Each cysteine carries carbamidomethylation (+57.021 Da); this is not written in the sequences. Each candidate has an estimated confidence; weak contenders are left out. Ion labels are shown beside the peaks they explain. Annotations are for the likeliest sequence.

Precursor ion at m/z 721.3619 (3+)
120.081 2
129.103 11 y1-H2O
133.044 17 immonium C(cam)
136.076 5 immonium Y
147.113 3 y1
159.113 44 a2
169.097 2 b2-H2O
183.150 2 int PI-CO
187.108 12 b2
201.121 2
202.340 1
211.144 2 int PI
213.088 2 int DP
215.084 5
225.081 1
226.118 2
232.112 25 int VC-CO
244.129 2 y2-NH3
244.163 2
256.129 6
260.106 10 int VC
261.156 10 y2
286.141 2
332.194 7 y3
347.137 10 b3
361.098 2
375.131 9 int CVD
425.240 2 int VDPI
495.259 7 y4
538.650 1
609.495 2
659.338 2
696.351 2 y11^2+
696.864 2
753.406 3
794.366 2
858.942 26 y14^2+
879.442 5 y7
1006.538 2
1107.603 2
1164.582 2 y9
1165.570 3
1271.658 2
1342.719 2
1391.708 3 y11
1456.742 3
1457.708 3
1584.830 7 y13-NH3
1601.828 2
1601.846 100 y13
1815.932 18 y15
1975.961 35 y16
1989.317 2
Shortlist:
#1 SVCVDPIVQREPWTYANK: 99%
Molecular formula: C96H148N26O29S
Calculated monoisotopic mass: 2161.0626 Da
Backbone bonds with an ion: 11 of 17
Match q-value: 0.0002
Order not shown by the fragments: S1-V2, P6-I7, V8-Q9, R10-E11, P12-T14

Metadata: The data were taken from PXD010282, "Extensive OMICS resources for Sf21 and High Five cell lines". The study covers Spodoptera frugiperda and Trichoplusia ni. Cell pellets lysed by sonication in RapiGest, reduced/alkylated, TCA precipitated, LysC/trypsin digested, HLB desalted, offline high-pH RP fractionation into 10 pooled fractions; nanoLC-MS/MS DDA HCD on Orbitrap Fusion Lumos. The sample: strain: High Five; material: cells; extract: tryptic peptides, high pH reversed-phase prefractionated; method: MaxQuant Andromeda peak list, HCD FTMS. Proteins were proteolysed with trypsin. Fragment m/z values are singly charged equivalents where a charge could be assigned, and as recorded otherwise.